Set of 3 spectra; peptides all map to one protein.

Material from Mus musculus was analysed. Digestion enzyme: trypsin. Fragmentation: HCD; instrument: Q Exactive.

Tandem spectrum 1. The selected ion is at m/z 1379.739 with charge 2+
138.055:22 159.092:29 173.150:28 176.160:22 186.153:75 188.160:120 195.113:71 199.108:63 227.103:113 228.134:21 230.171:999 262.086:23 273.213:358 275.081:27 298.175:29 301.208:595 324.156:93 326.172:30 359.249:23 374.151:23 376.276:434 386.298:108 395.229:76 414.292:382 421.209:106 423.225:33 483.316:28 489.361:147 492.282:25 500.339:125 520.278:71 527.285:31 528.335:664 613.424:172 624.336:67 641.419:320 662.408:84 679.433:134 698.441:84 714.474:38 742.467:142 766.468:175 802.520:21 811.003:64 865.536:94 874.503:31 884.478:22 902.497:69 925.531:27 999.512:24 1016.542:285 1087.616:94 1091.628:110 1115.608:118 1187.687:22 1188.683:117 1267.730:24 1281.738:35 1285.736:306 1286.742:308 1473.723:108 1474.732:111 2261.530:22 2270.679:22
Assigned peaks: 376.276 y1 +K[TMT6plex], 489.361 y2 +L, 679.433 y3 +W[Trp->Kynurenin], 766.468 y4 +S, 865.536 y5 +V, 1091.628 y7 +PE, 1188.683 y8 +P, 1285.736 y9 +P, 301.208 b1 +[TMT6plex]-A, 414.292 b2 +L, 528.335 b3 +N, 641.419 b4 +L, 742.467 b5 +T, 902.497 b6 +C[Carbamidomethyl], 1016.542 b7 +N, 1115.608 b8 +V, 359.249 y1-NH3, 662.408 y3-NH3, 1267.730 y9-H2O, 999.512 b7-NH3, 273.213 a1, 386.298 a2, 500.339 a3, 613.424 a4, 714.474 a5, 874.503 a6, 1087.616 a8, 195.113 int. PP, 199.108 int. PE-CO, 227.103 int. PE, 228.134 int. LN, 262.086 int. TC[Carbamidomethyl], 275.081 int. C[Carbamidomethyl]N, 324.156 int. PPE, 326.172 int. PEV, 374.151 int. C[Carbamidomethyl]NV, 421.209 int. PPPE, 423.225 int. PPEV, 520.278 int. PPPEV, 159.092 imm W, 230.171 whole tag, 1286.742 y9 isotope
Possible sequences:
* [TMT6plex]-ALNLTC[Carbamidomethyl]NVWGDPPPEVSW[Trp->Kynurenin]LK[TMT6plex]: 0.90

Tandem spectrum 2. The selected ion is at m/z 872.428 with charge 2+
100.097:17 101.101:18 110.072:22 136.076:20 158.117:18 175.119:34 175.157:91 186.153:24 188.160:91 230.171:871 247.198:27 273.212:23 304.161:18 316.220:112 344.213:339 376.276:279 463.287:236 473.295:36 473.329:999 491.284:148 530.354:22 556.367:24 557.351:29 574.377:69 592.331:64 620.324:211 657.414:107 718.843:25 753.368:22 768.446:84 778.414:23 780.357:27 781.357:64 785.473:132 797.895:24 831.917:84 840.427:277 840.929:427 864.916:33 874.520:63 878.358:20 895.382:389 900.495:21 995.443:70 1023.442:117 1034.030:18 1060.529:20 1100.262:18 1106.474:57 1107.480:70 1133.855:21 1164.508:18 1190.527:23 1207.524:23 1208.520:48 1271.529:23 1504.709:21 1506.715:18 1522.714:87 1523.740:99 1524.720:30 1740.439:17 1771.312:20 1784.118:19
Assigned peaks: 376.276 y1 +K[TMT6plex], 473.329 y2 +P, 574.377 y3 +T, 344.213 b1 +[TMT6plex]-N, 491.284 b2 +F, 620.324 b3 +E, 780.357 b4 +C[Carbamidomethyl], 895.382 b5 +D, 1023.442 b6 +Q, 1271.529 b8 +M[Oxidation]T, 556.367 y3-H2O, 557.351 y3-NH3, 657.414 y4-CH4SO, 785.473 y5-CH4SO, 900.495 y6-CH4SO, 1060.529 y7-CH4SO, 878.358 b5-NH3, 1106.474 b7-CH4SO, 1207.524 b8-CH4SO, 316.220 a1, 463.287 a2, 592.331 a3, 995.443 a6, 840.427 precursor-CH4SO++, 230.171 whole tag, 840.929 precursor-CH4SO++ isotope, 1107.480 b7-CH4SO isotope
Possible sequences:
* [TMT6plex]-NFEC[Carbamidomethyl]DQM[Oxidation]TPK[TMT6plex]: 0.99

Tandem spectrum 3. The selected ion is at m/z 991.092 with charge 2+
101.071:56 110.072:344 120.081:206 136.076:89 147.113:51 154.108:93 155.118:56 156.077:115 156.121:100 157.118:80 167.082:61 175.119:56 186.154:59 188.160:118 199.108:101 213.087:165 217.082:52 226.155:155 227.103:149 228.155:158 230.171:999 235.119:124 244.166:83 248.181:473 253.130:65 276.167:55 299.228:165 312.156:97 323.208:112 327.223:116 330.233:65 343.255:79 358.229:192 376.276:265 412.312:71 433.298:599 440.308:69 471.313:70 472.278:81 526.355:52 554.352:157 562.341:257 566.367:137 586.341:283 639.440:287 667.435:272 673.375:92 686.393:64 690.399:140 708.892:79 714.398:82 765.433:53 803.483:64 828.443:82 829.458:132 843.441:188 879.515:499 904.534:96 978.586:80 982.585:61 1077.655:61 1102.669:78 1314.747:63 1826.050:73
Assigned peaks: 376.276 y1 +K[TMT6plex], 433.298 y2 +G, 562.341 y3 +E, 690.399 y4 +Q, 803.483 y5 +I, 904.534 y6 +T, 1102.669 y8 +VV, 1314.747 y10 +PD, 667.435 b7, 879.515 b9 +PD, 978.586 b10 +V, 1077.655 b11 +V, 673.375 y4-NH3, 982.585 precursor-NH3++, 312.156 int. PDV, 101.071 imm Q, 230.171 whole tag
Possible sequences:
* ARVLGGLPDVVTIQEGK[TMT6plex]: 0.90

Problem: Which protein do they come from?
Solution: Myomesin-1 (Myom1, Q62234).